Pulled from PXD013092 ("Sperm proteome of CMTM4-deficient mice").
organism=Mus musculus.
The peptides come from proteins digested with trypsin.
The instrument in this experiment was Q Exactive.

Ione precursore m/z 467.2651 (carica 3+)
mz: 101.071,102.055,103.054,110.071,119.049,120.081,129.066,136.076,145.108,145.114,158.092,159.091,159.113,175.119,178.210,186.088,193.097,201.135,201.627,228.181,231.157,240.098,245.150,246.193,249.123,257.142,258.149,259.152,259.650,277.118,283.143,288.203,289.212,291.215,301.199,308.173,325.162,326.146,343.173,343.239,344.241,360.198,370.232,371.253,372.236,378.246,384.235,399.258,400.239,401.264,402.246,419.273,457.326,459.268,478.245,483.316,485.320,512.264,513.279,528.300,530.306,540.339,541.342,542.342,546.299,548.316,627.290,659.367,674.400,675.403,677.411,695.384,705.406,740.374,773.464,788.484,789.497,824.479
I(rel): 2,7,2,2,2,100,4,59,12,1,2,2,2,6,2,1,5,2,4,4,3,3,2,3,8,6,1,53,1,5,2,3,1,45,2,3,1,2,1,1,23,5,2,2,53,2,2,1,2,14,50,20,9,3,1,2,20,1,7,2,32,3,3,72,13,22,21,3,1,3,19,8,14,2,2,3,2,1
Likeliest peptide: (itraq4)-NIIGYFEQK(itraq4), probability 99%
Elemental formula: C60[13C]6H102N14[15N]2O17
Calculated monoisotopic mass: 1398.7751 Da
Mass error: -1.2 ppm
Backbone bonds with an ion: 8 of 8
Organism: Mus musculus
Precursor neutral mass: 1398.773 Da
Stretches of unproven order: none
Fragment assignments: {"101.071": "Q immonium", "102.055": "E immonium", "120.081": "F immonium", "136.076": "Y immonium", "145.108": "cleaved tag", "201.627": "y2-NH3^2", "231.157": "a1", "249.123": "internal FE-CO", "259.152": "b1", "277.118": "internal FE", "291.215": "y1", "344.241": "a2", "372.236": "b2", "401.264": "y2-H2O", "402.246": "y2-NH3", "419.273": "y2", "457.326": "a3", "485.320": "b3", "530.306": "y3-H2O", "542.342": "b4", "548.316": "y3", "677.411": "a5", "695.384": "y4", "705.406": "b5"}